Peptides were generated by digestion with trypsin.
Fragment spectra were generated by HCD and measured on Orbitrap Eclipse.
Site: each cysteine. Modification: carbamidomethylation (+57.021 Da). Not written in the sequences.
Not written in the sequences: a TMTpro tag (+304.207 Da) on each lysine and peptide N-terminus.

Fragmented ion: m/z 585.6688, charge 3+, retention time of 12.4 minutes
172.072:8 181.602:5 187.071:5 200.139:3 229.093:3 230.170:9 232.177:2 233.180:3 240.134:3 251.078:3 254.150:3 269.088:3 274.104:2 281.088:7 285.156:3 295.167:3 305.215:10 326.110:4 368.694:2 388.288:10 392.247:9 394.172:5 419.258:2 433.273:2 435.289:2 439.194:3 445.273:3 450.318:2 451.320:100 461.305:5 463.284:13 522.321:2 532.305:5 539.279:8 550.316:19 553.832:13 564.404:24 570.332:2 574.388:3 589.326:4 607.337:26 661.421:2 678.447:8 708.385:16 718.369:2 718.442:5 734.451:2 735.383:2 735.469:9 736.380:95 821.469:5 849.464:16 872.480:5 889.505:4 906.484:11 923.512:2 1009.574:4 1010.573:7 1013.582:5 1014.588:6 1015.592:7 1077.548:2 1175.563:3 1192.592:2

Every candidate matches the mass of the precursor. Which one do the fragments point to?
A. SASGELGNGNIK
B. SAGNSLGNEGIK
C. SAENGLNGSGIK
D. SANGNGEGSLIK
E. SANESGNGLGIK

A. Number of matched b and y ions: 12 for A, 4 for B, 4 for C, 4 for D and 4 for E.

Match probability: 0.99
Explained peaks: 172.07 is internal GN; 187.07 is internal GE; 229.09 is internal GNG; 274.10 is internal SGE; 285.16 is internal LGN; 305.22 is intact tag; 392.25 is b1; 435.29 is a2; 445.27 is b2-H2O; 451.32 is y1; 463.28 is b2; 522.32 is a3; 532.31 is b3-H2O; 550.32 is b3; 564.40 is y2; 589.33 is b4-H2O; 607.34 is b4; 661.42 is y3-NH3; 678.45 is y3; 708.39 is a5; 718.37 is b5-H2O; 718.44 is y4-NH3; 735.47 is y4; 736.38 is b5; 821.47 is a6; 849.46 is b6; 889.51 is y6-NH3; 906.48 is b7; 1077.55 is b9